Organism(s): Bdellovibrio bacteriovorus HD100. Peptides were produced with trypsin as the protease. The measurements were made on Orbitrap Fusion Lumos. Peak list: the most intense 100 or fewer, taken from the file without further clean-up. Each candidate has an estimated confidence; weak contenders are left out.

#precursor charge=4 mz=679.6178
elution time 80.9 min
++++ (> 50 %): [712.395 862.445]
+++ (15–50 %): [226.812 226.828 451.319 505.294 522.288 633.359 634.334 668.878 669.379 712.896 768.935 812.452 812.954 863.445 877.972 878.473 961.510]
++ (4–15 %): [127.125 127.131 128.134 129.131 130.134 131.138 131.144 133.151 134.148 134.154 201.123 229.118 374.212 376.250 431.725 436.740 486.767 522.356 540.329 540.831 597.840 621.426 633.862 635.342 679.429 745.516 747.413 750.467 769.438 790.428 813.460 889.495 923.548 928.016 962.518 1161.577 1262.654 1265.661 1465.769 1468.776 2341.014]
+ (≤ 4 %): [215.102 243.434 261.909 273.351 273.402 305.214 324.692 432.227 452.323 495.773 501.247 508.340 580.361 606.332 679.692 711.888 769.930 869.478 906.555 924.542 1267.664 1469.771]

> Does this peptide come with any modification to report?
Yes, as follows: a TMTpro tag on the N-terminus and a TMTpro tag on K19.

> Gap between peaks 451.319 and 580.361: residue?
Gap 129.042: glutamate (E), residue mass 129.043.

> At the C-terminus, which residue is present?
It is lysine (K).

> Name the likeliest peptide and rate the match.
- (+304.21)-AEEIDVMSLSAADRPFVEK(+304.21) 0.99

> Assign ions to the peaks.
127.125 tag reporter, 127.131 tag reporter, 128.134 tag reporter, 129.131 tag reporter, 130.134 tag reporter, 131.138 tag reporter, 131.144 tag reporter, 133.151 tag reporter, 134.148 tag reporter, 134.154 tag reporter, 201.123 internal-SL, 215.102 internal-DV, 229.118 internal-ID, 305.214 intact tag, 376.250 b1, 451.319 y1, 452.323 y1 iso1, 505.294 b2, 540.329 y6 2+, 540.831 y6 2+ iso1, 580.361 y2, 597.840 y7 2+, 633.359 y8 2+, 633.862 y8 2+ iso1, 634.334 b3, 635.342 b3 iso1, 668.878 y9 2+, 669.379 y9 2+ iso1, 712.395 y10 2+, 712.896 y10 2+ iso1, 747.413 b4, 768.935 y11 2+, 769.438 y11 2+ iso1, 812.452 y12 2+, 812.954 y12 2+ iso1, 813.460 y12 2+ iso2, 862.445 b5, 863.445 b5 iso1, 877.972 y13 2+, 878.473 y13 2+ iso1, 923.548 y5, 961.510 b6, 962.518 b6 iso1, 1161.577 b8-H2O
Further peaks fit a co-eluting peptide: (+304.21)-DIADAVTAAGVEVAK(+304.21) [z=3] - 522.356 y2, 621.426 y3, 750.467 y4, 790.428 b5, 889.495 b6, 906.555 y6